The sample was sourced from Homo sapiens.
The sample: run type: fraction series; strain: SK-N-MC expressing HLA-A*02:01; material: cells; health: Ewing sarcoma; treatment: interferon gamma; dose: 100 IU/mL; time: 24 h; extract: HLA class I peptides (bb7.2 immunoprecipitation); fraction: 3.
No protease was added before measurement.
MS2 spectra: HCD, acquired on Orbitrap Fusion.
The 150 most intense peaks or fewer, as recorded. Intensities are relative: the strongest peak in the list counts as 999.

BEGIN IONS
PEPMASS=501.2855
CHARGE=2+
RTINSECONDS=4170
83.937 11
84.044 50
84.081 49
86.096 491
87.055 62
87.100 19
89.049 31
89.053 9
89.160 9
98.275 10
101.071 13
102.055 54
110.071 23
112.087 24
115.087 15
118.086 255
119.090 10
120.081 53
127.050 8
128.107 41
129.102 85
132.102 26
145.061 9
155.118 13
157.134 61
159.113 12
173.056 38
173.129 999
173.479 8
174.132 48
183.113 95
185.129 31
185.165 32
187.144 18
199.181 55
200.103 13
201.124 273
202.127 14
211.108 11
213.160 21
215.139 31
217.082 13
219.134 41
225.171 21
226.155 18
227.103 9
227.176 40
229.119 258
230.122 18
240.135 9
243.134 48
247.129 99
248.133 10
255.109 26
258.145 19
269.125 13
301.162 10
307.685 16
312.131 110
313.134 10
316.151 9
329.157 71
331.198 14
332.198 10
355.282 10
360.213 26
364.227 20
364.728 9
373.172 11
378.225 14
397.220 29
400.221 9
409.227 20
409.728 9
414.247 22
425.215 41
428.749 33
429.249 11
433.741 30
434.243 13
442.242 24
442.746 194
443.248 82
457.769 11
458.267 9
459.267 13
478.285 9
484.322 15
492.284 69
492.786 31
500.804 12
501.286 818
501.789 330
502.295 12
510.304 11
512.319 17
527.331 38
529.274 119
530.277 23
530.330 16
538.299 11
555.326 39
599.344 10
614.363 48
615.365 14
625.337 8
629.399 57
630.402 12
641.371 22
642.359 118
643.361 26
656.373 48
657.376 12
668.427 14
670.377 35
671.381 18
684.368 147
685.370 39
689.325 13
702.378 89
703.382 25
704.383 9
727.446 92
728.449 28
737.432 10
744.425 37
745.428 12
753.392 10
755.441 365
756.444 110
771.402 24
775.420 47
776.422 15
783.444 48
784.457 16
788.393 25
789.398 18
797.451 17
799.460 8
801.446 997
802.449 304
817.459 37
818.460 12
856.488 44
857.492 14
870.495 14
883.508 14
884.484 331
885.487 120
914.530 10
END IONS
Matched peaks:
118.09 → y1
247.13 → y2
360.21 → y3
629.40 → y5
744.43 → y6
801.45 → y7
914.53 → y8
457.77 → y8++
201.12 → b2
258.15 → b3
373.17 → b4
529.27 → b5
642.36 → b6
755.44 → b7
378.23 → b7++
884.48 → b8
442.75 → b8++
229.12 → y2-H2O
783.44 → y7-H2O
183.11 → b2-H2O
240.14 → b3-H2O
625.34 → b6-NH3
737.43 → b7-H2O
433.74 → b8-H2O++
173.13 → a2
614.36 → a6
727.45 → a7
856.49 → a8
492.28 → parent-H2O++
501.29 → parent++
145.06 → internal GD-CO
173.06 → internal GD
199.18 → internal IL-CO
215.14 → internal LE-CO
227.18 → internal IL
243.13 → internal LE
329.16 → internal GDR
442.24 → internal LGDR
512.32 → internal RILE
84.04 → imm(E-H2O)
86.10 → imm(L/I)
102.06 → imm(E)
112.09 → imm(R-NH3)
87.10 → imm(L/I) 13C
119.09 → y1 13C
174.13 → a2 13C
202.13 → b2 13C
230.12 → y2-H2O 13C
248.13 → y2 13C
434.24 → b8-H2O++ 13C
443.25 → b8++ 13C
458.27 → y8++ 13C
492.79 → parent-H2O++ 13C
501.79 → parent++ 13C
530.28 → b5 13C
615.37 → a6 13C
630.40 → y5 13C
643.36 → b6 13C
728.45 → a7 13C
745.43 → y6 13C
756.44 → b7 13C
802.45 → y7 13C
857.49 → a8 13C
885.49 → b8 13C
Peptide matches:
* SLGDRILEV (very high, 99%)
Formula: C43H76N12O15; Calculated mass: 1000.5553 Da; Share of listed intensity explained: 78%; Protein: Ras-associating and dilute domain-containing protein (RADIL, Q96JH8); Residues: 1021-1029; Precursor neutral mass: 1000.556 Da